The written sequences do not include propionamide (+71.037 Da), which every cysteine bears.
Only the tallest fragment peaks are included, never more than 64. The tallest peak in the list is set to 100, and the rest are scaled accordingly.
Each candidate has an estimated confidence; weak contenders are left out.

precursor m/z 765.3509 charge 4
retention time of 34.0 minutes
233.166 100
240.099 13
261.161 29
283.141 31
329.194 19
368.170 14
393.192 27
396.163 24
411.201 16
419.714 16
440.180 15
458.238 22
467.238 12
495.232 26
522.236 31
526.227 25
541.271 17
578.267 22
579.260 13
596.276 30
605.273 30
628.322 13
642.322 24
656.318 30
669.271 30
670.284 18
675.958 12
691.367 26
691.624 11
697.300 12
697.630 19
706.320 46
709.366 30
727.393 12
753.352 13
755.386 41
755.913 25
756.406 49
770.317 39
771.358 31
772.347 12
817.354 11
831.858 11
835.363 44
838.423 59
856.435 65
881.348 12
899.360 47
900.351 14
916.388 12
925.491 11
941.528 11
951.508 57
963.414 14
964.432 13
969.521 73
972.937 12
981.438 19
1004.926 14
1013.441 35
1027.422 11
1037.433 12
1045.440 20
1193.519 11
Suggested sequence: FLSNGHVTIPGQQDKDM[+15.9949]FQETMEAM[+31.9898]R
Est. probability: 15%
Lower-ranked matches: FLSNGHVTIPGQQDKDM[+15.9949]FQETM[+31.9898]EAMR (confidence 15%); FLSNGHVTIP[+15.9949]GQQDKDMFQETM[+31.9898]EAMR (confidence 10%)
Too few site-determining ions to place the modification firmly.
Precursor neutral mass: 3057.374 Da
Fragment matches (top candidate): 233.166 [a_2], 261.161 [b_2], 283.141 [internal PGQ], 396.163 [internal SNGH], 411.201 [internal PGQQ], 419.714 [b_8-H2O(2+)], 526.227 [internal PGQQD], 628.322 [a_6], 656.318 [b_6], 669.271 [y_5], 697.300 [y_17(3+)], 697.630 [y_17(3+) isotope], 727.393 [a_7], 755.386 [b_7], 770.317 [y_6], 838.423 [b_8-H2O], 856.435 [b_8], 881.348 [y_7-H2O], 899.360 [y_7], 941.528 [a_9], 951.508 [b_9-H2O], 969.521 [b_9], 1013.441 [y_17-CH4SO(2+)], 1027.422 [y_8], 1045.440 [y_17(2+)], 1193.519 [y_20-NH3(2+)]

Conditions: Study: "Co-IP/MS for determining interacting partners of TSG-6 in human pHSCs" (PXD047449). The sample was sourced from Homo sapiens. Conditions of this sample: material: primary hepatic stellate cells; treatment: vehicle (PBS); time: 1 h; extract: anti-His tag co-immunoprecipitation. Proteins were subjected to digestion with trypsin. Spectra were recorded on Orbitrap Fusion using HCD fragmentation.